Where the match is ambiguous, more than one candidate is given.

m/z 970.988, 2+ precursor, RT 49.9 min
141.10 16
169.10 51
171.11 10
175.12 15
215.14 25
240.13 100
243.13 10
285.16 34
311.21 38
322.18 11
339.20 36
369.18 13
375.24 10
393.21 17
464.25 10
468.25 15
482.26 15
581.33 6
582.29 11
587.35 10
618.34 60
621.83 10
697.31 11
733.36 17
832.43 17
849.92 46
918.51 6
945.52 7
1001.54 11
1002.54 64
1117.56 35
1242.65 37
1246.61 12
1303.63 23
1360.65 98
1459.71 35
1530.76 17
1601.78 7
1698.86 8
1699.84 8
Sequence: EIPAAVGGEDGIVDGWTVR - 0.99
Modifications: none
Molecular formula: C85H133N23O29
Theoretical neutral mass: 1939.9640 Da
Share of listed intensity explained: 83%
Backbone bonds with an ion: 15 of 18
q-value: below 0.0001
Residues whose order the peaks leave open: E1-I2, G15-W16, T17-V18
Annotated peaks: PA-CO internal (141.10), PA internal (169.10), AV internal (171.11), y1 (175.12), a2 (215.14), PAA internal (240.13), b2 (243.13), AVGG internal (285.16), b3-H2O (322.18), PAAV internal (339.20), y3 (375.24), b4-H2O (393.21), b5-H2O (464.25), b5 (482.26), b6 (581.33), y5 (618.34), y6 (733.36), y7 (832.43), y17++ (849.92), y8 (945.52), y9 (1002.54), y10 (1117.56), y11 (1246.61), y12 (1303.63), y13 (1360.65), y14 (1459.71), y15 (1530.76), y16 (1601.78), y17 (1698.86)

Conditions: Derived from Myxococcus xanthus DK 1622. Recorded for this sample: strain: DK1622 derivative. The protease used was trypsin. The experiment used Q Exactive as its mass spectrometer.